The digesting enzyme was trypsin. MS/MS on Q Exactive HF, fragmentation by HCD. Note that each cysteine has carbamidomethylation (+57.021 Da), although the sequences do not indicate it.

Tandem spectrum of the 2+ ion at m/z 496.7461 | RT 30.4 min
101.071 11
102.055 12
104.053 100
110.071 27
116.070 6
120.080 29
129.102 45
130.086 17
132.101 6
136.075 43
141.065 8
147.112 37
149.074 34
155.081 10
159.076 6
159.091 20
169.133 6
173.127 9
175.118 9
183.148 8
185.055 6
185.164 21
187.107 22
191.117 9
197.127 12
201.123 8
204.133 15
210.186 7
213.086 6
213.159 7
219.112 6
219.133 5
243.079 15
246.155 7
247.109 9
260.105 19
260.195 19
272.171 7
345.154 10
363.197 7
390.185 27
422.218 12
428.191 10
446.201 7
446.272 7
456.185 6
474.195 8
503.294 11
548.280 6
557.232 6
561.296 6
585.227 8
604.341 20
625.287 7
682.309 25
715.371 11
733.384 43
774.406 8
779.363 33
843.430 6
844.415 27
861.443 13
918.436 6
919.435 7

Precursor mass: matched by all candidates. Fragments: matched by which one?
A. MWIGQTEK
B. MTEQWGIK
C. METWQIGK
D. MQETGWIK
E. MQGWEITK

Answer: D

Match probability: 99%
Labelled peaks:
* 101.071 = immonium Q
* 102.055 = immonium E
* 104.053 = immonium M
* 129.102 = y_1-H2O
* 130.086 = y_1-NH3
* 147.112 = y_1
* 159.091 = immonium W
* 243.079 = b_2-NH3
* 260.105 = b_2
* 260.195 = y_2
* 345.154 = internal-TGW
* 422.218 = y_7-H2O^2+
* 446.272 = y_3
* 474.195 = internal-ETGW
* 503.294 = y_4
* 604.341 = y_5
* 715.371 = y_6-H2O
* 733.384 = y_6
* 843.430 = y_7-H2O
* 844.415 = y_7-NH3
* 861.443 = y_7